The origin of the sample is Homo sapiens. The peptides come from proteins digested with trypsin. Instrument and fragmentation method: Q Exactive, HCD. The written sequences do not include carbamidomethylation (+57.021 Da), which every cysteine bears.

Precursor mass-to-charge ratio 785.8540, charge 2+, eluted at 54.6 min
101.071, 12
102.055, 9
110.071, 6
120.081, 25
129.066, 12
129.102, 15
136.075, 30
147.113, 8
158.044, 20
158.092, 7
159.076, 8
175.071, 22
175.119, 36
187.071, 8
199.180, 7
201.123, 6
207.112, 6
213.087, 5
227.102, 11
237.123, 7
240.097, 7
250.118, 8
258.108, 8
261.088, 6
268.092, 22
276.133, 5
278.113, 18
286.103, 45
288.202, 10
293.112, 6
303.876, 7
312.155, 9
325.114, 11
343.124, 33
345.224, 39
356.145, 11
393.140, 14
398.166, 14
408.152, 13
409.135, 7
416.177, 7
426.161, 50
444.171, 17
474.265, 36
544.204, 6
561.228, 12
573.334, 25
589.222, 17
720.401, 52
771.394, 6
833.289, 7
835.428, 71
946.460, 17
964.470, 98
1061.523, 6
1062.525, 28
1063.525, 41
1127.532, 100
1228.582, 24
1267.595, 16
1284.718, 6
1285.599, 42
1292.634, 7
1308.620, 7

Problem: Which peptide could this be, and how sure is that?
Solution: [Formyl]-EQGTYEDFVEGLR [very likely]

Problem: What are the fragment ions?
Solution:
* 175.119 = y1 +R
* 288.202 = y2 +L
* 345.224 = y3 +G
* 474.265 = y4 +E
* 573.334 = y5 +V
* 720.401 = y6 +F
* 835.428 = y7 +D
* 964.470 = y8 +E
* 1127.532 = y9 +Y
* 1228.582 = y10 +T
* 1285.599 = y11 +G
* 158.044 = b1 +[Formyl]-E
* 286.103 = b2 +Q
* 343.124 = b3 +G
* 444.171 = b4 +T
* 158.092 = y1-NH3
* 946.460 = y8-H2O
* 1267.595 = y11-H2O
* 268.092 = b2-H2O
* 325.114 = b3-H2O
* 426.161 = b4-H2O
* 589.222 = b5-H2O
* 833.289 = b7-H2O
* 258.108 = a2
* 416.177 = a4
* 159.076 = int GT
* 187.071 = int EG
* 293.112 = int YE
* 101.071 = imm Q
* 102.055 = imm E
* 120.081 = imm F
* 136.075 = imm Y

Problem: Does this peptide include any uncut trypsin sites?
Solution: Missed sites: 0.

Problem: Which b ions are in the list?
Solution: b1, b2, b3 and b4.